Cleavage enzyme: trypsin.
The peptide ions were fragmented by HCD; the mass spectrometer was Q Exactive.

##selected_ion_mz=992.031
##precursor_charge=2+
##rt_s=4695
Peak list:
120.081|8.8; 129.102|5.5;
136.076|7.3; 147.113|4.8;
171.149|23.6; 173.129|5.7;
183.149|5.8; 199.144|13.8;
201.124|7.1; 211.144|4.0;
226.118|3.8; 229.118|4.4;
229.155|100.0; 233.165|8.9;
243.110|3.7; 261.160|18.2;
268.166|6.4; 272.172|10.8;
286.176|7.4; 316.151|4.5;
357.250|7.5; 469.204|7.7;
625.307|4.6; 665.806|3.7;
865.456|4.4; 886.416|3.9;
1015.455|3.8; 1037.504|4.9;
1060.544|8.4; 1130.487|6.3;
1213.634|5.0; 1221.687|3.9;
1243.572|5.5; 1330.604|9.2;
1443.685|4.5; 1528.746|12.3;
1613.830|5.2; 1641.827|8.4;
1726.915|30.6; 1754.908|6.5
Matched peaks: {"229.155": "y2 +PL", "199.144": "b2 +VV", "286.176": "b3 +S", "1060.544": "b9", "1528.746": "b13", "1641.827": "b14 +L", "1754.908": "b15 +I", "211.144": "y2-H2O", "268.166": "b3-H2O", "171.149": "a2", "1613.830": "a14", "1726.915": "a15", "173.129": "internal SL-CO", "201.124": "internal SL", "226.118": "internal PQ", "229.118": "internal LD", "243.110": "internal QN", "316.151": "internal SLD", "469.204": "internal PQNE", "120.081": "imm(F)"}
Call: VVSLDENFRPQNELIPL (confidence 0.90)
Chemical formula: C89H143N23O28
Calculated monoisotopic mass: 1982.0473 Da
Explained intensity: 68%
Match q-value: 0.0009
Precursor neutral mass: 1982.047 Da
Order not fixed by the main ion series: L4-R9, P10-E13, P16-L17